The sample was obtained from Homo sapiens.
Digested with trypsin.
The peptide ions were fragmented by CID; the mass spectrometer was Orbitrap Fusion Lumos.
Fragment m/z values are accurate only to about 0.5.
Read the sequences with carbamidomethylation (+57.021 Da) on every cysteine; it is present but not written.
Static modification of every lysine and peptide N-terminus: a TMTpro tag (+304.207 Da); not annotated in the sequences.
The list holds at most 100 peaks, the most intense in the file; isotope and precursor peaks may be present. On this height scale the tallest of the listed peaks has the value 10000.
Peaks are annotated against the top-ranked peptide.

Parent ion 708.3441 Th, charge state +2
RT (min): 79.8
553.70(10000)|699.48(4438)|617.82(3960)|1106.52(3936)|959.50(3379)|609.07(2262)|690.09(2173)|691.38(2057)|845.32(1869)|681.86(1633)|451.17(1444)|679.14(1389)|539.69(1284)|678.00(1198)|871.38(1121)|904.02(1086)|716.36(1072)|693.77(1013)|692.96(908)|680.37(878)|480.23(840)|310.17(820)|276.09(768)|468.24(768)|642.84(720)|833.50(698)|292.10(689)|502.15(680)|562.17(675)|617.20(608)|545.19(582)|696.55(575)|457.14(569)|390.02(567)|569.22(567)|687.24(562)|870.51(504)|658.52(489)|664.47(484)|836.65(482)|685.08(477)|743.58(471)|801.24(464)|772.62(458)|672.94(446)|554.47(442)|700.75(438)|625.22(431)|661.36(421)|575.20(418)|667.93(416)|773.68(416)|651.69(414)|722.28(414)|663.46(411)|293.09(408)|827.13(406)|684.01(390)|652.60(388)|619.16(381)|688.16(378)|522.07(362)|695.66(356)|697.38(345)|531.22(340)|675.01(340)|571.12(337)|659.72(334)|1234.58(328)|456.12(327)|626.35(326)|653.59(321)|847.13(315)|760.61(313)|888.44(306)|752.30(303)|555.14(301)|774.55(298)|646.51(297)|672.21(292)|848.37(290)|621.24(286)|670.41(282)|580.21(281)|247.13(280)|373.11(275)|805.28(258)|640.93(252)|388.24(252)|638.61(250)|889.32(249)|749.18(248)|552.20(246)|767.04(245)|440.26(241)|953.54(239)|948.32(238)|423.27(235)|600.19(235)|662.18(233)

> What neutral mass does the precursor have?
With 1.00728 as the proton mass, (m/z − 1.00728) × 2 = 1414.674 Da.

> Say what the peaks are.
  292.10 y2-H2O
  310.17 y2
  440.26 a1
  457.14 y3
  468.24 b1
  569.22 b2
  699.48 precursor-H2O++
  716.36 b3
  845.32 b4
  948.32 y7
  959.50 b5
  1106.52 b6
  1234.58 b7

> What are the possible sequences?
YTFENFQY
Estimated confidence: very high, 99%

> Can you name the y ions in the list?
y2, y3 and y7.

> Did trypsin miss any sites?
None were missed.

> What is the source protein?
Myozenin-2 (MYOZ2, Q9NPC6), residues 68 to 75.

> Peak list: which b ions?
b1, b2, b3, b4, b5, b6 and b7.